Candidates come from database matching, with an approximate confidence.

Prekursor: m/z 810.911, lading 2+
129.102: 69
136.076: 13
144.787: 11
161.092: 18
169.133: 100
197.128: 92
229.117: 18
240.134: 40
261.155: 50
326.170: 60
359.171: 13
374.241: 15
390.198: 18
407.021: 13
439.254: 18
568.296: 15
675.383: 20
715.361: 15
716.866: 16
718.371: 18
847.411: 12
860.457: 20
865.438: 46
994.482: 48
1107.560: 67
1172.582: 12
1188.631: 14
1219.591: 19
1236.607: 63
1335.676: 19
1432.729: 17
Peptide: STPVELEFTQVEKN - 0.99
Mods: none; Formula: C71H113N17O26; Bond coverage: 9 of 13; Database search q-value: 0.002; Precursor neutral mass: 1619.807 Da; Order taken from the database: S1-T2, T9-V11, K13-N14
Assigned peaks:
261.155,y2
390.198,y3
718.371,y6
865.438,y7
994.482,y8
1107.560,y9
1236.607,y10
1335.676,y11
1432.729,y12
716.866,y12^2
1219.591,y10-NH3
161.092,a2
169.133,internal-PV-CO
197.128,internal-PV
229.117,internal-VE
326.170,internal-PVE
439.254,internal-PVEL
568.296,internal-PVELE
715.361,internal-PVELEF

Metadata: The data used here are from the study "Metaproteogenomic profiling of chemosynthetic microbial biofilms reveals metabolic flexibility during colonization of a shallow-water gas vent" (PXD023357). Sample conditions: organism: microbial mat metagenome (Epsilon- and Gammaproteobacteria); material: filamentous microbial biofilm; setting: shallow-water marine gas vent, about 3 m depth; extract: total protein, Laemmli buffer and urea, in-gel trypsin digest; method: label-free nanoLC-MS/MS, C18, Q Exactive HF, data-dependent acquisition. Digestion protease: trypsin.